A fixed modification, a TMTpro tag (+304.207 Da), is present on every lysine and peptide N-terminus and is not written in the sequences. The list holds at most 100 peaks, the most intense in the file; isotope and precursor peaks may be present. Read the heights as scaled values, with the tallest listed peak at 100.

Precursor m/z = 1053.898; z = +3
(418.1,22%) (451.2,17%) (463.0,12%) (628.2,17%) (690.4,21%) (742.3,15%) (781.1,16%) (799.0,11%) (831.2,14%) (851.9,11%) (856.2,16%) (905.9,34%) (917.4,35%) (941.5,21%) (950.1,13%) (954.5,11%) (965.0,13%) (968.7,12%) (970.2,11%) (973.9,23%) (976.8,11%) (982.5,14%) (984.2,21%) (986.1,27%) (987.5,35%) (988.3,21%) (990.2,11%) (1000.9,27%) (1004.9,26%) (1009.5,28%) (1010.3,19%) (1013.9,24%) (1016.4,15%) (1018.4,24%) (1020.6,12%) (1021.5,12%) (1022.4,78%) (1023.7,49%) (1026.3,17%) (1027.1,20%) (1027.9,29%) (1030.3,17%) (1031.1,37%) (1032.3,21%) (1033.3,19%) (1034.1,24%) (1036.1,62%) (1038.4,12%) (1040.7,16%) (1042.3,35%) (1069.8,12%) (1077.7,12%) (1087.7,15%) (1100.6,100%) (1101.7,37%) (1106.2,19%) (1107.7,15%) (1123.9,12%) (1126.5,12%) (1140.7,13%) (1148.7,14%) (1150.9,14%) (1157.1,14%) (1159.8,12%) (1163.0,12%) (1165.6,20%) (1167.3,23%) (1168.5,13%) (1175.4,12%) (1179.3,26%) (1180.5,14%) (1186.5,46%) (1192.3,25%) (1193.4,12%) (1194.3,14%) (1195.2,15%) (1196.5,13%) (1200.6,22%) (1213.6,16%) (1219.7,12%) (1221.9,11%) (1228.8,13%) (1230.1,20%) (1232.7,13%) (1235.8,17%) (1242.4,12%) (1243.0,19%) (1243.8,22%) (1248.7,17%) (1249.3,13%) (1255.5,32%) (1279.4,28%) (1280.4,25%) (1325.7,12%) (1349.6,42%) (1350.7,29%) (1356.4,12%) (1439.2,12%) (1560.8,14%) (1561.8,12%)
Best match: LPLSNSALPSQALGGVASGLGM[Oxidation]QNLNSSR, 90%
Elemental formula: C127[13C]7H228N38[15N]2O45S
Monoisotopic mass: 3158.6679 Da
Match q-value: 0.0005
Organism: Mus musculus
Assigned peaks:
ion	m/z
b1+	418.1
y4+	463.0
b3+	628.2
y6+	690.4
b15++	856.2
b16++	905.9
b7+	987.5
y9+	1022.4
b20++	1069.8
b8+	1100.6
b8+ iso1	1101.7
b23++	1235.8
y12+	1279.4
y12+ iso1	1280.4
b25++	1349.6

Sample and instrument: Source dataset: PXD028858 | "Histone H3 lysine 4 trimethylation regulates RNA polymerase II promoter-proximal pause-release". The sample comes from Mus musculus. The sample: strain: E14 embryonic stem cells, DPY30-mAID; material: cells; extract: immunoprecipitate; mixed conditions: vehicle (DMSO) 0 h and auxin 8 h; anti-RNA polymerase II and IgG control pull-downs. Proteolysis was carried out with trypsin. Spectra were acquired by CID fragmentation; the instrument was Orbitrap Fusion Lumos. Fragment m/z values are accurate only to about 0.5.